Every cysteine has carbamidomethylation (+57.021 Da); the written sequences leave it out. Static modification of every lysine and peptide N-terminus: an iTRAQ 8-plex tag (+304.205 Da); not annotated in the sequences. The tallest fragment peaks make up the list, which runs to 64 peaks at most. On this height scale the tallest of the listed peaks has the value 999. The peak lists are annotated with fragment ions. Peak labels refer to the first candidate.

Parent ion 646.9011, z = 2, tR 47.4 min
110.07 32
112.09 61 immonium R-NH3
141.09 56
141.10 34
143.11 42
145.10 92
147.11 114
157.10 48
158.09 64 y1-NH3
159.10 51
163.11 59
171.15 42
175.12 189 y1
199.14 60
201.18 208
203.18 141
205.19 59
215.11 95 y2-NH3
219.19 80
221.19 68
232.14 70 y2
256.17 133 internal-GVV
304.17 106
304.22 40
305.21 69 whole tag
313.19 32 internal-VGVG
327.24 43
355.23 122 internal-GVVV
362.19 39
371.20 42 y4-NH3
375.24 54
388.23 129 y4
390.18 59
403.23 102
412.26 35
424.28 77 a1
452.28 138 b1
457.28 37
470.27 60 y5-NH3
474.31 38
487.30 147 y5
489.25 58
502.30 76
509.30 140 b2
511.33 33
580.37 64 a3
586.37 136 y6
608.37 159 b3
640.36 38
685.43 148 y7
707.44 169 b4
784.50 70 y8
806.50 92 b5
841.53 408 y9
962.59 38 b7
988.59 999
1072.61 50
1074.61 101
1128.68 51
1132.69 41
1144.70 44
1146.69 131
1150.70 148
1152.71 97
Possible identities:
#1 FGVVVVGVGR (0.99)
Mods: only the fixed ones; Explained intensity: 44%; Cleavages seen: 9 of 9; Residues the ladder does not order: none

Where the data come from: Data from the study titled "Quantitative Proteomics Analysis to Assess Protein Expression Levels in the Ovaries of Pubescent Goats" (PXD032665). Sample origin: Capra hircus. Recorded for this sample: strain: Anhui white goat; material: ovary; itraq mix: prepubertal and pubertal ovaries. The proteins had been digested by trypsin. Which instrument? Q Exactive HF.